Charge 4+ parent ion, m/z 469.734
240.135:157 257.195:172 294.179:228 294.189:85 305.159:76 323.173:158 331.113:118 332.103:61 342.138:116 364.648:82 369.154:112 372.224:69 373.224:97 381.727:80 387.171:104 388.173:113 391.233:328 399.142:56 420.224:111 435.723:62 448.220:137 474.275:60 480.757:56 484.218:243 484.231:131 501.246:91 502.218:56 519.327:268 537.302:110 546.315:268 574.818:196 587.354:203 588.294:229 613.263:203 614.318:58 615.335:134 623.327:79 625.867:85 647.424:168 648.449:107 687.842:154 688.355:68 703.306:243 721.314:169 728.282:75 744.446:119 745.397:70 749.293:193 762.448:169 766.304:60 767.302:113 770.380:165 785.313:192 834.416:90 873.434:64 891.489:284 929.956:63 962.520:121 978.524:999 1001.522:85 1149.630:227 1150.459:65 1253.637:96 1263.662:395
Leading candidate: [Gln->pyro-Glu]-QKM[Oxidation]PEDGLSEDKKPFK, 99%
Molecular formula: C82H130N20O28S
Backbone bonds with an ion: 13 of 15
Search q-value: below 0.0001
Protein match: Caldesmon 1 (Cald1, E9QA15)
Residues: 596-611
Protein's organism: Mus musculus
Observed mass: 1874.907 Da
Identified fragments: 294.179 y2 | 391.233 y3 | 519.327 y4 | 647.424 y5 | 762.448 y6 | 381.727 y6^2+ | 891.489 y7 | 978.524 y8 | 546.315 y9^2+ | 574.818 y10^2+ | 1263.662 y11 | 240.135 b2 | 387.171 b3 | 484.218 b4 | 613.263 b5 | 728.282 b6 | 364.648 b6^2+ | 785.313 b7 | 373.224 y3-18 | 744.446 y6-18 | 480.757 y8-18^2+ | 537.302 y9-18^2+ | 623.327 y11-18^2+ | 687.842 y12-18^2+ | 323.173 b3-64 | 369.154 b3-18 | 420.224 b4-64 | 721.314 b7-64 | 767.302 b7-18 | 257.195 int. KK | 372.224 int. DKK

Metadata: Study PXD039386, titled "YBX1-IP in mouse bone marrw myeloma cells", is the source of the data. The specimen is from Mus musculus. The sample: material: bone marrow myeloma cells; treatment: immunoprecipitation with anti-YBX1 antibody; extract: YBX1 immunoprecipitate, in-gel trypsin digest. Proteins were proteolysed with trypsin. The fragmentation method was CID, and the measurements were made on Q Exactive HF.